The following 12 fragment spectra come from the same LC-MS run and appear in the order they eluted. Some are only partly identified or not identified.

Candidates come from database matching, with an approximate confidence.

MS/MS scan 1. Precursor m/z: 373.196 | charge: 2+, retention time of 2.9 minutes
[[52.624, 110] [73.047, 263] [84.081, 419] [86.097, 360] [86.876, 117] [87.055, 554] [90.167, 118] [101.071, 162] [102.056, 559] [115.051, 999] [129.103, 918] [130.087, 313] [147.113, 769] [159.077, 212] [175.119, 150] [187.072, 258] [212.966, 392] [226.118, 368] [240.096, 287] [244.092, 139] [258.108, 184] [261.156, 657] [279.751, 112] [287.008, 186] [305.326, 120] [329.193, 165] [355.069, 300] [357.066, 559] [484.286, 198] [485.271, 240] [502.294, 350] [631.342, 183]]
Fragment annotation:
ion	m/z
imm. K-NH3	84.081
imm. L/I	86.097
a2+	87.055
imm. Q	101.071
imm. E	102.056
b2+	115.051
y1-H2O+	129.103
y1-NH3+	130.087
y1+	147.113
GE-CO internal	159.077
GE internal	187.072
EQ-H2O internal	240.096
b3+	244.092
EQ internal	258.108
y2+	261.156
y4-H2O+	484.286
y4-NH3+	485.271
y4+	502.294
y5+	631.342
Proposed sequence: GGEQINK - good, 90%

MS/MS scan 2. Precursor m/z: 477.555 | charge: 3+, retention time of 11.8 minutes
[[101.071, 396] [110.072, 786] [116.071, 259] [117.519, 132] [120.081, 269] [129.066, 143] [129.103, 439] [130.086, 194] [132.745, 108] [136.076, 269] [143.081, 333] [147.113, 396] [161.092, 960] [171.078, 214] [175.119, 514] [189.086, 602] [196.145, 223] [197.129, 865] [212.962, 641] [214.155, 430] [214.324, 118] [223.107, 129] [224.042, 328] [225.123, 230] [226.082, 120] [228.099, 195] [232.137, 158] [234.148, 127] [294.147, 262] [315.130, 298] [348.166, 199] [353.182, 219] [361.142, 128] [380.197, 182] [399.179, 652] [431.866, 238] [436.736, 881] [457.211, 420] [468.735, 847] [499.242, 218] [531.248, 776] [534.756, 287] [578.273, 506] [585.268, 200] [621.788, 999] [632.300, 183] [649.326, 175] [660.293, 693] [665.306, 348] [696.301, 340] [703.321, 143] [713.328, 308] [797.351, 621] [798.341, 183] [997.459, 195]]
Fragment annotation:
ion	m/z
imm. H	110.072
a2+	161.092
b2-H2O+	171.078
y1+	175.119
b2+	189.086
y7++	399.179
y9++	499.242
y5+	531.248
y10++	534.756
y11++	578.273
y12++	621.788
y6+	660.293
y13++	665.306
y7+	797.351
y9+	997.459
Proposed sequence: TSSSASLHEGPSDR - firm, 99%

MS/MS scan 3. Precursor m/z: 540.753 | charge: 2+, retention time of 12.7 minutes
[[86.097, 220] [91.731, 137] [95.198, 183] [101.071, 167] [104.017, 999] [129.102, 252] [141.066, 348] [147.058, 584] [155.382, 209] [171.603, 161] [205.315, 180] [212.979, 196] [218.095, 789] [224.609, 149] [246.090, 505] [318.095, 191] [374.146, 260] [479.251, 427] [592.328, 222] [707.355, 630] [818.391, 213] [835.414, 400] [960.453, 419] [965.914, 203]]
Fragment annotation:
ion	m/z
imm. L/I	86.097
imm. Q	101.071
y1-H2O+	129.102
a1+	147.058
a2+	218.095
b2+	246.090
b3+	374.146
y6+	592.328
y7+	707.355
y8-NH3+	818.391
y8+	835.414
Proposed sequence: C(pam)AQDLGSTSK - good, 90%

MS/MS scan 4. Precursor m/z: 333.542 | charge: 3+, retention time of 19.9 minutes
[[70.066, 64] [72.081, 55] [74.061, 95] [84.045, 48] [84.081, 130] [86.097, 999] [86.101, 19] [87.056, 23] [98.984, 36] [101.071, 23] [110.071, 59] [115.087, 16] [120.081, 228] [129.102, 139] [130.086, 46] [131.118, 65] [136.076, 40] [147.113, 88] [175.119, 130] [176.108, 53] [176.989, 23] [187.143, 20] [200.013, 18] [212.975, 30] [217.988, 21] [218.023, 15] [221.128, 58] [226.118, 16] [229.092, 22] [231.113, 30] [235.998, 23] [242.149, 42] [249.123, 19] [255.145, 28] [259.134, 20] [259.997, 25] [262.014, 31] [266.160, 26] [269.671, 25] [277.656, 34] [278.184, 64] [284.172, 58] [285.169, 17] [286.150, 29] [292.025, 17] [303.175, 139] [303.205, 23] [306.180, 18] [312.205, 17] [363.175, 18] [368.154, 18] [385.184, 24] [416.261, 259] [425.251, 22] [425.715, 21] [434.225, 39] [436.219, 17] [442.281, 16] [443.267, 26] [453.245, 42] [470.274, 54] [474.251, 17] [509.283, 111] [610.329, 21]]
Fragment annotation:
ion	m/z
imm. Q-NH3	84.045
imm. K-NH3	84.081
imm. L/I	86.097
imm. N	87.056
imm. Q	101.071
y1+	175.119
NN internal	229.092
LQ internal	242.149
y2-H2O+	285.169
y2-NH3+	286.150
y2+	303.175
y3+	416.261
a4+	442.281
y7++	443.267
b4-NH3+	453.245
b4+	470.274
Proposed sequence: IKNNILQR - firm, 98%

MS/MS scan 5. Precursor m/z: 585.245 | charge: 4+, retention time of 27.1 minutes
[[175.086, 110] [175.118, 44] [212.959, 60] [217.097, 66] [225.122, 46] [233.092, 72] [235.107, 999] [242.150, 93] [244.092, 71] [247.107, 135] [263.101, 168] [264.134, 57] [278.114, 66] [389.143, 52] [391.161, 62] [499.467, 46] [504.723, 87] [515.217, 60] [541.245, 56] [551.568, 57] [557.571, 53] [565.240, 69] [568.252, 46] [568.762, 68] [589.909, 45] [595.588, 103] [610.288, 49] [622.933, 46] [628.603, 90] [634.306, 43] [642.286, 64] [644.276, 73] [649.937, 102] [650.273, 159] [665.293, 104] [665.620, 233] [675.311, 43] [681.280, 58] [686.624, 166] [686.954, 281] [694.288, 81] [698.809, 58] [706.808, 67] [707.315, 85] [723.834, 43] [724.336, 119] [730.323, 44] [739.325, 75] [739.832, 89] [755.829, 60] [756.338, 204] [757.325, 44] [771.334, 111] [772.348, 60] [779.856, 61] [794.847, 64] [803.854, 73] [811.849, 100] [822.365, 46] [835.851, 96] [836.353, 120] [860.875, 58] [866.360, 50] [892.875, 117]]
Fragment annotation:
ion	m/z
y1+	175.118
a2+	235.107
b2+	263.101
b3+	391.161
y8++	504.723
y13+++	557.571
y4+	565.240
y9++	568.762
y14+++	595.588
y10-CH4SO++	610.288
y10++	642.286
y15+++	649.937
y15+++ isotope	650.273
y5+	694.288
y11++	706.808
y11++ isotope	707.315
y12++	771.334
y13-CH4SO++	803.854
y6+	822.365
y13++	835.851
y13++ isotope	836.353
y14-CH4SO++	860.875
y14++	892.875
Proposed sequence: DFQYNEEEM(ox)KADKEEM(ox)NR - firm, 99%

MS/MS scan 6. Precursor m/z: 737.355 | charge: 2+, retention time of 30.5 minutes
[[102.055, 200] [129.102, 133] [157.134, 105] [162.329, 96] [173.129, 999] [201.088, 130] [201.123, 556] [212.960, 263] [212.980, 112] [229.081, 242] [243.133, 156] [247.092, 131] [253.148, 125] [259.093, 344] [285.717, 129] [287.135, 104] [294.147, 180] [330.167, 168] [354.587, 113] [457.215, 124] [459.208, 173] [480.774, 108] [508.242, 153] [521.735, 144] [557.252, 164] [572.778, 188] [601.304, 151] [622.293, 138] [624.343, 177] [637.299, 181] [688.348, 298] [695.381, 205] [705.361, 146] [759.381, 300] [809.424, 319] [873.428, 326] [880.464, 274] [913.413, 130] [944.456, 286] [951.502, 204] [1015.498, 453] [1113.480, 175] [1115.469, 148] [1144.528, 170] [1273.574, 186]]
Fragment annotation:
ion	m/z
imm. E	102.055
y1-H2O+	129.102
a2+	173.129
EA internal	201.088
b2+	201.123
LE internal	243.133
EE internal	259.093
y2+	294.147
b3+	330.167
b4+	459.208
y11++	572.778
y5+	601.304
y6-CH4SO+	624.343
y12++	637.299
y6+	688.348
y7-CH4SO+	695.381
y7+	759.381
y8-CH4SO+	809.424
y8+	873.428
y9-CH4SO+	880.464
y9+	944.456
y10-CH4SO+	951.502
y10+	1015.498
y11+	1144.528
y12+	1273.574
Proposed sequence: SLEEAANASLGHM(ox)K - firm, 99%

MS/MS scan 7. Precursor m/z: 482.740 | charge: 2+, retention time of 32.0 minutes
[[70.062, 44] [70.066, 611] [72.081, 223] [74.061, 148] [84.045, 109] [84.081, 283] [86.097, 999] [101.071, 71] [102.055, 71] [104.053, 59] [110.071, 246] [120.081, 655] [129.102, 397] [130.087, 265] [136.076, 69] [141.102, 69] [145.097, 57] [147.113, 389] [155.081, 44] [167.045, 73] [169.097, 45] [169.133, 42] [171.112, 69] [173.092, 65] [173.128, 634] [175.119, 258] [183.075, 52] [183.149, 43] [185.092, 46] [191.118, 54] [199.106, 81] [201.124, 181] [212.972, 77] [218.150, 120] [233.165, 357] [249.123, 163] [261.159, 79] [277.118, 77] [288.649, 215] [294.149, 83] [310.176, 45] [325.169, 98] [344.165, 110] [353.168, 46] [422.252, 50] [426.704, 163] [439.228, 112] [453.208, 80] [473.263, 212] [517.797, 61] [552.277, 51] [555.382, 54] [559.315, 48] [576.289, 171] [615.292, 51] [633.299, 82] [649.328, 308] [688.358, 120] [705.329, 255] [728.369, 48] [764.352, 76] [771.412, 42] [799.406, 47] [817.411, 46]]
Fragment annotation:
ion	m/z
imm. P	70.066
imm. V	72.081
imm. L/I	86.097
imm. Y	136.076
a2+	173.128
y1+	175.119
b2+	201.124
y5++	325.169
y7++	439.228
y3+	453.208
y4+	552.277
y5+	649.328
y6+	764.352
Proposed sequence: SIDPVYDR - firm, 98%

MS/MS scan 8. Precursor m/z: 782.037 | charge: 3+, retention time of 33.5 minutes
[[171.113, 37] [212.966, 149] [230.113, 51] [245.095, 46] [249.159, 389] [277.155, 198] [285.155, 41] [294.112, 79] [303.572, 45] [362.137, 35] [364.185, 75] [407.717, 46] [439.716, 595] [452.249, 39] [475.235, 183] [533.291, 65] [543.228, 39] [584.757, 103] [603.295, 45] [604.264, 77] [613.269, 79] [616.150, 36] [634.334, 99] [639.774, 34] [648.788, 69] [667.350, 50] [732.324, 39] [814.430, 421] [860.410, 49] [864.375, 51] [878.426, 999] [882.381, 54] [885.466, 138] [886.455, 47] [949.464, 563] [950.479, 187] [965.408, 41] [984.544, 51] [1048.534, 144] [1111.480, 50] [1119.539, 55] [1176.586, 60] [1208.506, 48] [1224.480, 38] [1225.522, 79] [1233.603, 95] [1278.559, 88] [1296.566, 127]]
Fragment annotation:
ion	m/z
AV internal	171.113
TQ internal	230.113
PM(ox) internal	245.095
a2+	249.159
b2+	277.155
GGAV internal	285.155
b3+	364.185
y8-CH4SO++	407.717
y8++	439.716
y9++	475.235
y5+	533.291
y6+	634.334
y8-CH4SO+	814.430
y8-H2O+	860.410
b9-H2O+	864.375
y8+	878.426
b9+	882.381
y9-CH4SO+	885.466
y9+	949.464
b10-H2O+	965.408
y10+	1048.534
b11+	1111.480
y12+	1176.586
b13-NH3+	1208.506
b13+	1225.522
y13+	1233.603
b14-H2O+	1278.559
b14+	1296.566
Proposed sequence: YLSSASSGETQGGAVAPM(ox)TGTVEK - good, 90%

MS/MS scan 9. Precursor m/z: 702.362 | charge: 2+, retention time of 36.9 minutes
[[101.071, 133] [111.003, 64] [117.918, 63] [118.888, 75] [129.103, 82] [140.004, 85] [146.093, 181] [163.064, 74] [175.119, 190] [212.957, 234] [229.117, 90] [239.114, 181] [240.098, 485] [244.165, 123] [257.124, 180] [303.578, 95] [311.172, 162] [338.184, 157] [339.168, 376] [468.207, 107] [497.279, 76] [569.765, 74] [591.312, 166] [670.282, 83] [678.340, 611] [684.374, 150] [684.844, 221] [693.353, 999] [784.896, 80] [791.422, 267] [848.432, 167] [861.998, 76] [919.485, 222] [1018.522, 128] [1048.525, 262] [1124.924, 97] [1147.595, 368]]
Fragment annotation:
ion	m/z
a1+	101.071
y1+	175.119
VE internal	229.117
b2-H2O+	239.114
b2-NH3+	240.098
b2+	257.124
b3-H2O+	338.184
b3-NH3+	339.168
b4-NH3+	468.207
y5+	591.312
y6+	678.340
precursor-H2O++	693.353
y7+	791.422
y8+	919.485
y9+	1048.525
y10+	1147.595
Proposed sequence: QQVEQLSSSLER - firm, 99%

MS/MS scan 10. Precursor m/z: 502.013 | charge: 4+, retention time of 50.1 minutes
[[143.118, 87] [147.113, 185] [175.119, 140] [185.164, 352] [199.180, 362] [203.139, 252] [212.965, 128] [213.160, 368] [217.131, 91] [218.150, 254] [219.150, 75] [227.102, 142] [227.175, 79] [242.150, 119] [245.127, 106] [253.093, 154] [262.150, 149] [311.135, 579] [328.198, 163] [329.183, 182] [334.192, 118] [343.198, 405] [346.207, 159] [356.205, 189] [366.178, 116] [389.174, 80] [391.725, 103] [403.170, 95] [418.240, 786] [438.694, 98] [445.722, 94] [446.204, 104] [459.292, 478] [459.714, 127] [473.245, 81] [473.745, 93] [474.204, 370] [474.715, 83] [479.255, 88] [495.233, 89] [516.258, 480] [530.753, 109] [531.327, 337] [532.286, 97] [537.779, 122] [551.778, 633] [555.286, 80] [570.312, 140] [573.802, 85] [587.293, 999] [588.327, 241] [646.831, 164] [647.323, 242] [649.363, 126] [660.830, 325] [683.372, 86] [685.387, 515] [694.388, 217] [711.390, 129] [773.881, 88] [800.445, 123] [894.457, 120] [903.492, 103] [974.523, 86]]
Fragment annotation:
ion	m/z
y1+	147.113
a2+	199.180
FP-CO internal	217.131
y2+	218.150
y2+ isotope	219.150
PE internal	227.102
b2+	227.175
LQ internal	242.150
FP internal	245.127
DH internal	253.093
y3-H2O+	328.198
y3-NH3+	329.183
y6-H2O++	334.192
y6++	343.198
y3+	346.207
IDH internal	366.178
y4+	459.292
b13+++	473.245
y17++++	473.745
b4+	479.255
b9++	516.258
b10++	551.778
y15+++	555.286
b11++	587.293
y5+	588.327
b12++	660.830
y6+	685.387
b14++	773.881
b8+	894.457
y8+	903.492
y9+	974.523
Proposed sequence: LIDHMVQGHAAFPELQAK - firm, 99%

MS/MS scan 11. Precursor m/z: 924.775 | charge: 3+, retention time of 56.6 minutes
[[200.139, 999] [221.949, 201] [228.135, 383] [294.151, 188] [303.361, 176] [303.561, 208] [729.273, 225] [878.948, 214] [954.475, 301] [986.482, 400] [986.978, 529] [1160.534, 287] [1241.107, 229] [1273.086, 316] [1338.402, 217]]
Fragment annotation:
ion	m/z
a2+	200.139
b2+	228.135
y2+	294.151
y15++	878.948
y17++	986.482
y17++ isotope	986.978
y10+	1160.534
y22++	1273.086
Proposed sequence: NLSDEEISQQLNQLNSSHQEAIM(ox)K - tentative, 60%

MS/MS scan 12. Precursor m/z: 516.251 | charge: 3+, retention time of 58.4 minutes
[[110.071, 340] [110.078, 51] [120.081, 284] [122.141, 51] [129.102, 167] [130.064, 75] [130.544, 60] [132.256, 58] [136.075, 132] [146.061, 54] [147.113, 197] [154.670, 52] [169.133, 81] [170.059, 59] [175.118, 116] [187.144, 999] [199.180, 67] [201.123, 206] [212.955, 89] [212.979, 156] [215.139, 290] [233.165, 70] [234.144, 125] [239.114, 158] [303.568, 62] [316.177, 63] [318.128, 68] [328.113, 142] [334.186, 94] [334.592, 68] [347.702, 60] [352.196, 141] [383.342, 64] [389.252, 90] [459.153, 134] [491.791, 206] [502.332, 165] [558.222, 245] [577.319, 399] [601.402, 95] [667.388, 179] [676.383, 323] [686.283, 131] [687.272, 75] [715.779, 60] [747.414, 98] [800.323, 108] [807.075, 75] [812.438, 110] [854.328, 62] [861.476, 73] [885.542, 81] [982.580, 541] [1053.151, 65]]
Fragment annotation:
ion	m/z
y1-H2O+	129.102
y1+	147.113
SET internal	318.128
b3+	328.113
b4+	459.153
b5+	558.222
y5+	577.319
y6+	676.383
b6+	686.283
y7+	747.414
b7+	800.323
b8-NH3+	854.328
y8+	861.476
Proposed sequence: DPDMVQNAVSETIK - firm, 99%

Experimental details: The sample under study is from Bos taurus. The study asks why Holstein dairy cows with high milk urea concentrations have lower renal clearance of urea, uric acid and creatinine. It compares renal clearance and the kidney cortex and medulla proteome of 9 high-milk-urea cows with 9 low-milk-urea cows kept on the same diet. The sample: strain: German Holstein; material: kidney cortex and medulla; medium: total mixed ration, 15% crude protein. Proteolysis was carried out with trypsin. Source instrument: Q Exactive HF.